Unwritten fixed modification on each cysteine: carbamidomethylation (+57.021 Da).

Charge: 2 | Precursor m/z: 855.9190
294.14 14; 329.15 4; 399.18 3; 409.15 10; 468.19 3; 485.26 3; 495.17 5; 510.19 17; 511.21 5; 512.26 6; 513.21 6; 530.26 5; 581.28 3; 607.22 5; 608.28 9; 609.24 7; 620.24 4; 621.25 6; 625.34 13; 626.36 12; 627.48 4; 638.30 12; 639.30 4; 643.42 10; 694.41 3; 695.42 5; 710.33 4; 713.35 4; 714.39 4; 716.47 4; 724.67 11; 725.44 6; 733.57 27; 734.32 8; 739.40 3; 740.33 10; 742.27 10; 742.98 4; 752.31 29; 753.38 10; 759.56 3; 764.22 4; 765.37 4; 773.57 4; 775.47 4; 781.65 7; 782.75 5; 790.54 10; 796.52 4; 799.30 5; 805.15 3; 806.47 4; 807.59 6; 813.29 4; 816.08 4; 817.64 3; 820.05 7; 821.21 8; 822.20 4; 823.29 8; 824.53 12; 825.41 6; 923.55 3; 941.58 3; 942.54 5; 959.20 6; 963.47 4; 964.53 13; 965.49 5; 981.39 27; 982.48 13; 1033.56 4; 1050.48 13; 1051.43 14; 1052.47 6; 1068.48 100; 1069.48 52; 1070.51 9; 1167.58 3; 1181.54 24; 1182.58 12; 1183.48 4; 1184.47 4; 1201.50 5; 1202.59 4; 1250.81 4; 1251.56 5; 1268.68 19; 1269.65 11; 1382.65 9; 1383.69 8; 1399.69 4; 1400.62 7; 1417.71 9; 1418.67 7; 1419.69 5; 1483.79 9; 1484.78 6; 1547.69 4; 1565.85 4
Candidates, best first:
1. INTNSLSQTNQTDFK: near certain
Mods: none
Formula: C71H115N21O28
Theoretical neutral mass: 1709.8220 Da
Mass error: +0.8 ppm
Share of listed intensity explained: 64%
Cleavages seen: 12 of 14
From protein: DUF31 domain-containing protein (mhp367, Q600T7)
Location: 88-102
Organism: Mesomycoplasma hyopneumoniae
Residues whose order the peaks leave open: Q8-T9, F14-K15
Fragment ions:
  294.14 y2
  409.15 y3
  510.19 y4
  638.30 y5
  752.31 y6
  981.39 y8
  1068.48 y9
  1181.54 y10
  1268.68 y11
  1382.65 y12
  1483.79 y13
  742.27 y13++
  799.30 y14++
  329.15 b3
  530.26 b5
  643.42 b6
  1201.50 b11
  1417.71 b13
  620.24 y5-H2O
  621.25 y5-NH3
  734.32 y6-H2O
  963.47 y8-H2O
  1050.48 y9-H2O
  1051.43 y9-NH3
  1251.56 y11-NH3
  790.54 y14-H2O++
  512.26 b5-H2O
  625.34 b6-H2O
  713.35 b7-NH3
  1184.47 b11-NH3
  1399.69 b13-H2O
  1400.62 b13-NH3
  1547.69 b14-NH3
  511.21 y4 isotope
  639.30 y5 isotope
  753.38 y6 isotope
  982.48 y8 isotope
  1052.47 y9-NH3 isotope
  1069.48 y9 isotope
  1182.58 y10 isotope
  1202.59 b11 isotope
  1269.65 y11 isotope
  1383.69 y12 isotope
  1418.67 b13 isotope
  1484.78 y13 isotope

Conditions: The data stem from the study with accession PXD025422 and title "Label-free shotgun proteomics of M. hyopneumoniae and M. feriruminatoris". Species in the dataset: Mesomycoplasma hyopneumoniae 232 and Mycoplasma feriruminatoris. Enzymatic digestion was performed using trypsin. Peptides were fragmented with CID and the spectra were recorded on LTQ Orbitrap Velos. Fragments were measured at unit resolution, so match them within 0.5 m/z.